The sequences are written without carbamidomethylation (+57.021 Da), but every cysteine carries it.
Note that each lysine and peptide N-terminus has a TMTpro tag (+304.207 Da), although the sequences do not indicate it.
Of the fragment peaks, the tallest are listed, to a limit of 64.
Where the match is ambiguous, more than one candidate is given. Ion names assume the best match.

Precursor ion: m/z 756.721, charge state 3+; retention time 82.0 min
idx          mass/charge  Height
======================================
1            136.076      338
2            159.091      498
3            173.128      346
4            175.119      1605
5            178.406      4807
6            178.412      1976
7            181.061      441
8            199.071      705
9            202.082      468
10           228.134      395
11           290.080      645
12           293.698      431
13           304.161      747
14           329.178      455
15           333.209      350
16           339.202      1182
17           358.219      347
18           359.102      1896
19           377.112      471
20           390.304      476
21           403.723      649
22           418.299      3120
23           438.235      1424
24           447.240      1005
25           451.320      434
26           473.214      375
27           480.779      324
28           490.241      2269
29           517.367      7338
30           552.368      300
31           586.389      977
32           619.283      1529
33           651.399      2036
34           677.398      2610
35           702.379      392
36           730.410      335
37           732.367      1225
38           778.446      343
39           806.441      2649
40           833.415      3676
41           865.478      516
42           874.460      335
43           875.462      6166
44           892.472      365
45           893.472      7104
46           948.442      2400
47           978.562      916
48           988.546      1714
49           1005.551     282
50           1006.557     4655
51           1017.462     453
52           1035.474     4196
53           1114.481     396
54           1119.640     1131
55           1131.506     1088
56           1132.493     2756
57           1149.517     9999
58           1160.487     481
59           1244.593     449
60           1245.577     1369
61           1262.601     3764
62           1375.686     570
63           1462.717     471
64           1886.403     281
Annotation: 159.09 W immonium, 175.12 y1, 202.08 internal NS, 228.13 internal IN, 290.08 internal CE, 304.16 y2, 359.10 internal CES-H2O, 377.11 internal CES, 390.30 a1, 418.30 b1, 473.21 y3-NH3, 490.24 y3, 517.37 b2, 619.28 y4, 677.40 b3, 732.37 y5, 778.45 a4, 806.44 b4, 833.42 y6, 865.48 a5, 875.46 b5-H2O, 893.47 b5, 948.44 y7, 978.56 a6, 988.55 b6-H2O, 1006.56 b6, 1017.46 y8-H2O, 1035.47 y8, 1119.64 b7, 1131.51 y9-H2O, 1132.49 y9-NH3, 1149.52 y9, 1244.59 y10-H2O, 1245.58 y10-NH3, 1262.60 y10, 1375.69 y11, 1462.72 y12
Interpretation: LVCESLINSDTLEWER
Assignment confidence: 99%
Lower-ranked matches: none in contention
Molecular formula: C92[13C]7H159N23[15N]2O33S; Monoisotopic mass: 2267.1428 Da; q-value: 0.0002; Protein: Mediator of RNA polymerase II transcription subunit 23 (MED23, Q9ULK4); Position in protein: 96-111; Measured neutral mass: 2267.141 Da

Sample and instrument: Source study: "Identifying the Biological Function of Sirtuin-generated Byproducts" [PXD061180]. Origin (species): Homo sapiens. The sample: strain: HCT116; material: cell lysate; extract: soluble fraction after 48-58 °C heat gradient; multiplexed treatments: water control, O-acetyl-ADP-ribose, ADP-ribose, nicotinamide, NAD, AMP (1 mM each). Digestion was done with trypsin. Instrument and fragmentation method: Orbitrap Fusion Lumos, HCD.